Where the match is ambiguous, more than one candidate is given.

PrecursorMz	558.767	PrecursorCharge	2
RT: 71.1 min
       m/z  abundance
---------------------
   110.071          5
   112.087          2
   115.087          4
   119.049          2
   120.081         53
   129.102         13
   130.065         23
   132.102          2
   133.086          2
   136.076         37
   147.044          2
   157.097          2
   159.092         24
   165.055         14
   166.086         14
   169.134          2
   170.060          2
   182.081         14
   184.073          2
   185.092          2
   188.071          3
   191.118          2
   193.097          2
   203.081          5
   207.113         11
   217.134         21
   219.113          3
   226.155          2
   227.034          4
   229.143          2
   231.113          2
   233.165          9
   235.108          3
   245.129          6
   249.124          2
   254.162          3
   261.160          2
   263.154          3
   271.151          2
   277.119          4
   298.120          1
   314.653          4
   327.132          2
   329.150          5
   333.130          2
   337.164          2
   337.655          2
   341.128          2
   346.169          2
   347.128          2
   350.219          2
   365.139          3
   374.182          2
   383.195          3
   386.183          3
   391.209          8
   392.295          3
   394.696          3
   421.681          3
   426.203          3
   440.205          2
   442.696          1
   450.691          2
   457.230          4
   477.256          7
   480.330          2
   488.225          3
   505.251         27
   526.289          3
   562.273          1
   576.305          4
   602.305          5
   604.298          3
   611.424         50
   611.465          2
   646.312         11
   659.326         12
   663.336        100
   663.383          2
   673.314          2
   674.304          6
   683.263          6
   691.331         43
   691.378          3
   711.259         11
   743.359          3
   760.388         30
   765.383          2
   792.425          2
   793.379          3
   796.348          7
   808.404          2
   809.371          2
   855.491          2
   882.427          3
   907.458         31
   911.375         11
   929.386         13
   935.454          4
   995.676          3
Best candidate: SFRNWPFY - 99%
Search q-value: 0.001 | From protein: Baculoviral IAP repeat-containing protein 1 (NAIP, Q13075) | Residues: 165-172 | Species: Homo sapiens | Residues whose order the peaks leave open: S1-F2
Assigned peaks:
- 182.081: y1
- 329.150: y2
- 426.203: y3
- 882.427: y6
- 235.108: b2
- 391.209: b3
- 505.251: b4
- 691.331: b5
- 346.169: b5++
- 394.696: b6++
- 935.454: b7
- 374.182: b3-NH3
- 488.225: b4-NH3
- 674.304: b5-NH3
- 337.164: b5-H2O++
- 337.655: b5-NH3++
- 386.183: b6-NH3++
- 207.113: a2
- 477.256: a4
- 663.336: a5
- 907.458: a7
- 457.230: internal RNW
- 604.298: internal FRNW
- 112.087: imm. R-NH3
- 120.081: imm. F
- 136.076: imm. Y
- 159.092: imm. W

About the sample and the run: The analysed material came from Homo sapiens. Sample conditions: material: lung tumor tissue; clinical group: non-small cell lung carcinoma; extract: MHC class I immunoprecipitation (W6/32), eluted peptides. The analysis was done without digesting the sample with a protease. Instrument | orbitrap.